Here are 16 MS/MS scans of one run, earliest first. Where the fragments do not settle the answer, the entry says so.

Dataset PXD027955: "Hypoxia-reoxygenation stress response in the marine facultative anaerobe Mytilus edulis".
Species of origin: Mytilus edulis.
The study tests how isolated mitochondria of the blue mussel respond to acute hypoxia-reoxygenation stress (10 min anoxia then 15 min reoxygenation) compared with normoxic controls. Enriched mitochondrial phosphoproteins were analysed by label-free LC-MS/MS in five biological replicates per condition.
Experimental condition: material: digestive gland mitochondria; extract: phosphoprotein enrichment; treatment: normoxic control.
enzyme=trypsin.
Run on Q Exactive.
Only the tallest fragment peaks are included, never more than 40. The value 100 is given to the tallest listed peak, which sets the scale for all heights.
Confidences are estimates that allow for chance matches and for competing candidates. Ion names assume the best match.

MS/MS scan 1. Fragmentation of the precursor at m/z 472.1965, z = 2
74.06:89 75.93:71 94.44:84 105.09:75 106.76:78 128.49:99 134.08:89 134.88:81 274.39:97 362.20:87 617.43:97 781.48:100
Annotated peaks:
362.20: y4
74.06: Imm-T
Plausible peptides:
#1 M[Oxidation]TAM[Oxidation]DGASK: 60%

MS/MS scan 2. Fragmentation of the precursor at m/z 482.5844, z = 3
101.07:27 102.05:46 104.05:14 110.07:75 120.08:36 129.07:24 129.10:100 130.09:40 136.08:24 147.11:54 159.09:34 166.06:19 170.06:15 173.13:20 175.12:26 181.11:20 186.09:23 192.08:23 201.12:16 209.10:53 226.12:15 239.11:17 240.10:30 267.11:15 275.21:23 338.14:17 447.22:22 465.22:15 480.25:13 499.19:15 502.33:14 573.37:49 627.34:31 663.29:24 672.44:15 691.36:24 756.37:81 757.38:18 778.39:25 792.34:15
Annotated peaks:
147.11: y1
275.21: y2
502.33: y4
573.37: y5
672.44: y6
129.10: y1-18
130.09: y1-17
239.11: b2-18
240.10: b2-17
499.19: b4-18
101.07: a1
102.05: Imm-E
104.05: Imm-M
Plausible peptides:
#1 QQMEQEVANIKK: 90%
PTMs: none; Elemental formula: C60H104N18O21S; Bond coverage: 5 of 11; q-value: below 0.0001; Source protein: COPS7 (MEDL_60565, A0A8S3UTK1); Position in protein: 190-201; Order not fixed by the main ion series: Q1-E6, N9-I10

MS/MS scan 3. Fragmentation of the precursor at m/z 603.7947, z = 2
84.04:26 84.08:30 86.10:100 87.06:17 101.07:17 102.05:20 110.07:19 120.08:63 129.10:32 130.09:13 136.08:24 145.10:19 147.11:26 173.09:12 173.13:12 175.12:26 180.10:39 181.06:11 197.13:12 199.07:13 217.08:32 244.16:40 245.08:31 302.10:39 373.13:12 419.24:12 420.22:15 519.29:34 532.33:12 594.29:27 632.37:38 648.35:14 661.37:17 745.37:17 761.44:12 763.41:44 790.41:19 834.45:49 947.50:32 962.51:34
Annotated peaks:
175.12: y1
420.22: y4
519.29: y5
632.37: y6
763.41: y7
834.45: y8
962.51: y10
245.08: b2
302.10: b3
373.13: b4
217.08: a2
84.04: Imm-E-18
86.10: Imm-L/I
102.05: Imm-E
Plausible peptides:
#1 DEGAAMIVTGSR: 99%
PTMs: none; Elemental formula: C48H83N15O19S; Bond coverage: 8 of 11; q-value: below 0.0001; Source protein: UspA domain-containing protein (MEDL_14595, A0A8S3QZ01); Position in protein: 123-134; Order not fixed by the main ion series: D1-E2, T9-S11

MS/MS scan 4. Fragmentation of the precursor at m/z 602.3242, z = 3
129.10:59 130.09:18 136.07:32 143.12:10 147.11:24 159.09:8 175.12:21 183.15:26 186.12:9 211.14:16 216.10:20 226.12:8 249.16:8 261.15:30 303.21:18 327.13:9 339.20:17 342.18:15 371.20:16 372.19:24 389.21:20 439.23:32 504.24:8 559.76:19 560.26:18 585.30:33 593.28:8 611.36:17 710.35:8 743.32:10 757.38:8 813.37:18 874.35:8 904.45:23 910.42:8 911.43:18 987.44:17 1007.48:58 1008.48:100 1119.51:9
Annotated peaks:
147.11: y1
261.15: y2
757.38: b6
904.45: b7
129.10: y1-18
130.09: y1-17
211.14: b2-17
Plausible peptides:
#1 VKDREEFPM[Oxidation]ILVANK: 90%
PTMs: oxidation on M9; Elemental formula: C80H133N21O24S; Bond coverage: 4 of 14; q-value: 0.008; Source protein: RRAS2 (MEDL_10240, A0A8S3QG56); Position in protein: 113-127; Order not fixed by the main ion series: V1-E6, P8-A13

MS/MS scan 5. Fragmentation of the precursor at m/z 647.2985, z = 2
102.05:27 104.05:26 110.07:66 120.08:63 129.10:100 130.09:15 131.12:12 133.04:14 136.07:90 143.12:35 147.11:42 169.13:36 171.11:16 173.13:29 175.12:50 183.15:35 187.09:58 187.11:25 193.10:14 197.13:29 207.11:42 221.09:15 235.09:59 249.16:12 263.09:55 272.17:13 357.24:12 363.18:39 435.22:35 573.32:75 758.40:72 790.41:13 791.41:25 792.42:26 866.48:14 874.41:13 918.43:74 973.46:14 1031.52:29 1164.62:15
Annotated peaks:
147.11: y1
363.18: y3
573.32: y5
758.40: y8
918.43: y9
1031.52: y10
263.09: b2
129.10: y1-18
130.09: y1-17
235.09: a2
102.05: Imm-E
104.05: Imm-M
133.04: Imm-C(cam)
Plausible peptides:
#1 MMLC[Carbamidomethyl]GGAPLSEK: 90%
PTMs: carbamidomethylation on C4; Elemental formula: C53H92N14O17S3; Bond coverage: 6 of 11; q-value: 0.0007; Source protein: long-chain-fatty-acid--CoA ligase (MEDL_7214, A0A8S3Q9C2); Position in protein: 435-446; Order not fixed by the main ion series: G5-A7, P8-L9, S10-E11

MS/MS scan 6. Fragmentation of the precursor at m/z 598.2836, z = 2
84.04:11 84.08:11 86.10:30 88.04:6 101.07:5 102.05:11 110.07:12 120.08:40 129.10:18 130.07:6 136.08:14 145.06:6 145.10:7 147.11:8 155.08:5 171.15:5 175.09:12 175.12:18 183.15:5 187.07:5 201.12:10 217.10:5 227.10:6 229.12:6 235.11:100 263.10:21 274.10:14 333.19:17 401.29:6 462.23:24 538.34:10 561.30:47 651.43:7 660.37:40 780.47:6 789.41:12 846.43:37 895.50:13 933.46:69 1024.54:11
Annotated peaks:
175.12: y1
333.19: y3
462.23: y4
561.30: y5
660.37: y6
789.41: y7
846.43: y8
933.46: y9
263.10: b2
88.04: a1
235.11: a2
145.06: internal SG
187.07: internal GE
201.12: internal EV-28
229.12: internal EV
274.10: internal SGE
84.04: Imm-E-18
102.05: Imm-E
120.08: Imm-F
Plausible peptides:
#1 DFSGEVVETGR: 99%
PTMs: none; Elemental formula: C50H78N14O20; Bond coverage: 8 of 10; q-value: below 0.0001; Source protein: NAD(P)H oxidoreductase RTN4IP1, mitochondrial (MEDL_58556, A0A8S3UJP3); Position in protein: 138-148; Order not fixed by the main ion series: D1-F2, T9-G10
Probable second peptide in the scan: ATEDELHLLR/2 at m/z 598.82, with y3 401.29, y4 538.34, y5 651.43, y6 780.47, y7 895.50, y8 1024.54

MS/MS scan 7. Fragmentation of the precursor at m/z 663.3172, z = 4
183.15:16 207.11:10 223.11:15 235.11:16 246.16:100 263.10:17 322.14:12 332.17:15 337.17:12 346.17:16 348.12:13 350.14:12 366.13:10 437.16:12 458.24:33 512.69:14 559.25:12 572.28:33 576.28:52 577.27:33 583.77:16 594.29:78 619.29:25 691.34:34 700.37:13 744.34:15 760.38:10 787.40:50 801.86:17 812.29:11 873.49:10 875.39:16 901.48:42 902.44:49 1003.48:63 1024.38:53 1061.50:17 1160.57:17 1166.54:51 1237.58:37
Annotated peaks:
246.16: y2
458.24: y4
572.28: y5
700.37: y6
787.40: y7
1003.48: y9
1166.54: y10
583.77: y10^2+
1237.58: y11
619.29: y11^2+
744.34: y13^2+
801.86: y14^2+
875.39: y15^2+
594.29: b5
691.34: b6
346.17: b6^2+
901.48: b8
576.28: b5-18
337.17: b6-18^2+
207.11: internal YA-28
235.11: internal YA
263.10: internal FD
322.14: internal SYA
348.12: internal DSY-18
350.14: internal FDS
366.13: internal DSY
437.16: internal DSYA
Plausible peptides:
#1 KYTNSPPIFDSYAYTDSKNPDAR: 99%
PTMs: none; Elemental formula: C118H172N30O40; Bond coverage: 13 of 22; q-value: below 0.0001; Source protein: MMEL1 (MEDL_17309, A0A8S3R7I6); Position in protein: 228-250; Order not fixed by the main ion series: K1-S5, P7-I8, S11-Y12, T15-D16, P20-D21, A22-R23

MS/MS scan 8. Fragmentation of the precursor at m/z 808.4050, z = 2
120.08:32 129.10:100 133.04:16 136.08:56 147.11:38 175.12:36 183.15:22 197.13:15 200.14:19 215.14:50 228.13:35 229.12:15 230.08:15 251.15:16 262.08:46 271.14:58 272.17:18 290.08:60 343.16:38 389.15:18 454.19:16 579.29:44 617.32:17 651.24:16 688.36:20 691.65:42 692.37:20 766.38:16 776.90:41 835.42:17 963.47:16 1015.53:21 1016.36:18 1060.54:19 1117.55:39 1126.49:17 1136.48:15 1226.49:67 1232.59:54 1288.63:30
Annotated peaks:
147.11: y1
617.32: y5
688.36: y6
835.42: y7
1060.54: y9
1117.55: y10
1232.59: y11
271.14: b3
129.10: a2
343.16: internal NLD
120.08: Imm-F
Plausible peptides:
#1 GVNLDGPQFANLNEK: 99%
PTMs: none; Elemental formula: C70H110N20O24; Bond coverage: 8 of 14; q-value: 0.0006; Source protein: Ig-like domain-containing protein (MEDL_69170, A0A8S3VJQ7); Position in protein: 68-82; Order not fixed by the main ion series: G1-N3, P7-Q8, N11-E14

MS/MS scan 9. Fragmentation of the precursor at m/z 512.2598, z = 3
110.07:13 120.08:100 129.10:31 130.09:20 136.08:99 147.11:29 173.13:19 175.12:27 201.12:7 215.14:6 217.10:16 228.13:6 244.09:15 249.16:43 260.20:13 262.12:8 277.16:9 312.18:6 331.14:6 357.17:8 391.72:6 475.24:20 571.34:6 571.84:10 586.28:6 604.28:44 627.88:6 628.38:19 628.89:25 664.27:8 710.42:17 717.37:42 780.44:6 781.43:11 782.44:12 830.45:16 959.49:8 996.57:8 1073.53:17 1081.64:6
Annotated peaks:
175.12: y1
312.18: y2
475.24: y3
604.28: y4
717.37: y5
830.45: y6
959.49: y7
1073.53: y8
262.12: b2
331.14: b3-18
173.13: internal SI-28
201.12: internal SI
228.13: internal IN
244.09: internal NE
357.17: internal INE
110.07: Imm-H
120.08: Imm-F
136.08: Imm-Y
Plausible peptides:
#1 FNSINELIEYHR: 99%
PTMs: none; Elemental formula: C69H103N19O21; Bond coverage: 9 of 11; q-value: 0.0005; Source protein: GRB2 (MEDL_57883, A0A8S3UXG3); Position in protein: 131-142; Order not fixed by the main ion series: F1-N2, S3-I4

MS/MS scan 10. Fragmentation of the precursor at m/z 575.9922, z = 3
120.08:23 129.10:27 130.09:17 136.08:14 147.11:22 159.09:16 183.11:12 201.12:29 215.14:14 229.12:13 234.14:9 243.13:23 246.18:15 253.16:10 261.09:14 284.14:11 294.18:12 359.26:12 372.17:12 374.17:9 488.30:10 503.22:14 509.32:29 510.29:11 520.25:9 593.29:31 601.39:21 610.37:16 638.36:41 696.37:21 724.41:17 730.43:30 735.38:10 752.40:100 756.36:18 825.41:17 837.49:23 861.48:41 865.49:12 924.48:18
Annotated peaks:
147.11: y1
246.18: y2
359.26: y3
488.30: y4
601.39: y5
730.43: y6
861.48: y7
509.32: b5
638.36: b6
752.40: b7
865.49: b8
129.10: y1-18
130.09: y1-17
253.16: b2-17
735.38: b7-17
610.37: a6
724.41: a7
837.49: a8
215.14: internal EL-28
243.13: internal EL
261.09: internal ME
372.17: internal ELE
374.17: internal IME
503.22: internal MELE
Plausible peptides:
#1 LRAPAENIMELELVK: 99%
PTMs: none; Elemental formula: C76H132N20O23S; Bond coverage: 10 of 14; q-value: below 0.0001; Source protein: DLG1 (MEDL_20733, A0A8S3RHZ5); Position in protein: 268-282; Order not fixed by the main ion series: L1-A5

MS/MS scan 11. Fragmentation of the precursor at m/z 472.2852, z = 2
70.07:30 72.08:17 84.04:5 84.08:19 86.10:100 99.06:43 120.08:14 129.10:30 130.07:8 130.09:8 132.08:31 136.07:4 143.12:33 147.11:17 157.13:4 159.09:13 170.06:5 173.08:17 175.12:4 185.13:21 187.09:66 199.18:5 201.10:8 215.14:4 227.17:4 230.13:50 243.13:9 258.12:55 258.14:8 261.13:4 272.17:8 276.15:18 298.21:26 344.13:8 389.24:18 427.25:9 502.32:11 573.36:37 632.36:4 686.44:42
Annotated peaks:
147.11: y1
276.15: y2
389.24: y3
502.32: y4
573.36: y5
686.44: y6
258.12: b2
129.10: y1-18
130.09: y1-17
258.14: y2-18
230.13: a2
157.13: internal IA-28
185.13: internal IA
199.18: internal LL-28
215.14: internal LE-28
227.17: internal LL
243.13: internal LE
298.21: internal IAL
427.25: internal ALLE
84.04: Imm-E-18
84.08: Imm-K-17
86.10: Imm-L/I
159.09: Imm-W
Plausible peptides:
#1 AWIALLEK: 99%
PTMs: none; Elemental formula: C46H74N10O11; Bond coverage: 6 of 7; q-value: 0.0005; Source protein: Uncharacterized protein (MEDL_41249, A0A8S3TGR2); Position in protein: 1372-1379; Order not fixed by the main ion series: A1-W2

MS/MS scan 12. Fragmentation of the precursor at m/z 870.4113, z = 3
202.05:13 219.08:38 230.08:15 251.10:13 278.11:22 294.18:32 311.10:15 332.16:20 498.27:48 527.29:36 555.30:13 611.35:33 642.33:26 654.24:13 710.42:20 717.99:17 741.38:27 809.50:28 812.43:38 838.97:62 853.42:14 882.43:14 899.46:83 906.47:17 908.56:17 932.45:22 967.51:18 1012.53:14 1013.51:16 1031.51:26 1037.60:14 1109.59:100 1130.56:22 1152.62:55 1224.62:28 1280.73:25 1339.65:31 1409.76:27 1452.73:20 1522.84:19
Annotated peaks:
527.29: y5
642.33: y6
741.38: y7
812.43: y8
899.46: y9
1012.53: y10
1109.59: y11
555.30: y11^2+
1224.62: y12
1339.65: y13
1452.73: y14
882.43: y9-17
Plausible peptides:
#1 AVYNNADVYM[Oxidation]LDDPLSAVDSHVGK: 90%
PTMs: oxidation on M10; Elemental formula: C113H173N29O40S; Bond coverage: 10 of 23; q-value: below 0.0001; Order not fixed by the main ion series: A1-M10, S20-K24
Probable second peptide in the scan: AM[Oxidation]IEKDEVVVIGFFK/2 at m/z 870.97, with b2 219.08, y2 294.18, b3 332.16, y4 498.27, y5 611.35, y6 710.42, y8 908.56, b9 1031.51, y9 1037.60, y10 1152.62, y11 1280.73, y12 1409.76

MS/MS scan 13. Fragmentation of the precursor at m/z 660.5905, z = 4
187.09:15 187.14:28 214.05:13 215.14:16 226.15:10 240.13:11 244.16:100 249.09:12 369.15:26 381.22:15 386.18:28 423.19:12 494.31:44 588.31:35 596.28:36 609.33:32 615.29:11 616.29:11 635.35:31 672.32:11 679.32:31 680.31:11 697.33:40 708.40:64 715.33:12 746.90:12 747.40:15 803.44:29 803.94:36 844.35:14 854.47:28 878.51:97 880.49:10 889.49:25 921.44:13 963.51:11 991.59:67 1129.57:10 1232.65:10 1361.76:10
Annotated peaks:
244.16: y2
381.22: y3
494.31: y4
609.33: y5
708.40: y6
878.51: y8
991.59: y9
746.90: y13^2+
803.44: y14^2+
889.49: y16^2+
386.18: b3
715.33: b6
226.15: y2-18
880.49: y16-18^2+
369.15: b3-17
596.28: b5-18
697.33: b6-18
844.35: b7-18
187.14: internal TL-28
215.14: internal TL
249.09: internal TM[Oxidation]
747.40: y13^2+ iso1
803.94: y14^2+ iso1
Plausible peptides:
#1 QAWLDTM[Oxidation]ATLEDEKLGIVDLHPK: 99%
PTMs: oxidation on M7; Elemental formula: C117H187N29O38S; Bond coverage: 12 of 22; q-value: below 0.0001; Source protein: Large ribosomal subunit protein uL4m (MEDL_62930, A0A8S3VAX0); Position in protein: 72-94; Order not fixed by the main ion series: Q1-W3, L4-T6, A8-T9, E11-K14, G16-I17, P22-K23

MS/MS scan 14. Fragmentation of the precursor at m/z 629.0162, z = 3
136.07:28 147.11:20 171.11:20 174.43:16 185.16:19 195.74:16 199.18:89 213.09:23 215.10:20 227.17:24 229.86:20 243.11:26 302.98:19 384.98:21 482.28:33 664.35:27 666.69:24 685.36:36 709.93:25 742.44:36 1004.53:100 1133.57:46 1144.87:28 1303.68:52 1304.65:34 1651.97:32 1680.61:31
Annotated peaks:
482.28: y4
742.44: y6
1004.53: y8
1133.57: y9
1303.68: y11
227.17: b2
199.18: a2
171.11: internal LG
243.11: internal GGQ
Plausible peptides:
#1 LLGGQIGLEDFIFAHVR: 90%
PTMs: none; Elemental formula: C88H137N23O23; Bond coverage: 6 of 16; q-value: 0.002; Source protein: GIPC (MEDL_34627, A0A8S3ST22); Position in protein: 119-135; Order not fixed by the main ion series: G3-I6, G7-L8, D10-F11, I12-F13, A14-R17

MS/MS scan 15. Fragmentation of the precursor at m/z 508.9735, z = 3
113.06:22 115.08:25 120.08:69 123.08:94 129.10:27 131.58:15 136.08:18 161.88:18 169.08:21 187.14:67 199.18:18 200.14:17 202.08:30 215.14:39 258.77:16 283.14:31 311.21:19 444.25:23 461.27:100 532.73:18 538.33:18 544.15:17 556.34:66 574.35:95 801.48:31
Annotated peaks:
461.27: y4
574.35: y5
801.48: y7
215.14: b2
556.34: b5
129.10: y1-18
444.25: y4-17
187.14: a2
202.08: internal SN
283.14: internal PAN
Plausible peptides:
#1 LTLIDPANLLSNLK: 90%
PTMs: none; Elemental formula: C69H121N17O21; Bond coverage: 5 of 13; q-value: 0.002; Source protein: CAND1 (MEDL_44298, A0A8S3TDR3); Position in protein: 966-979; Order not fixed by the main ion series: L1-T2, L3-D5, P6-A7, N8-L9, S11-K14

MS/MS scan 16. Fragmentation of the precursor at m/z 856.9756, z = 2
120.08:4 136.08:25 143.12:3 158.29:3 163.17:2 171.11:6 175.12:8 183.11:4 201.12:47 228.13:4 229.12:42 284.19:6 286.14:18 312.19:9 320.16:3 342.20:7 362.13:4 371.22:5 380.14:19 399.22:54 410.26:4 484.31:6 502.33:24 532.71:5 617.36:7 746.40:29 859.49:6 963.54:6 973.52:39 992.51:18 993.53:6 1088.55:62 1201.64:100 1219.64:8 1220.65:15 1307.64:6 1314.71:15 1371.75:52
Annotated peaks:
175.12: y1
502.33: y4
617.36: y5
746.40: y6
859.49: y7
973.52: y8
1088.55: y9
1201.64: y10
1371.75: y12
229.12: b2
342.20: b3
399.22: b4
201.12: a2
143.12: internal LG-28
171.11: internal LG
228.13: internal NI
284.19: internal LLG
Plausible peptides:
#1 DLLGILDNIEDTLIR: 99%
PTMs: none; Elemental formula: C75H129N19O26; Bond coverage: 11 of 14; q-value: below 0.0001; Source protein: SH3 domain-containing protein (MEDL_40552, A0A8S3T9U4); Position in protein: 401-415; Order not fixed by the main ion series: D1-L2, T12-I14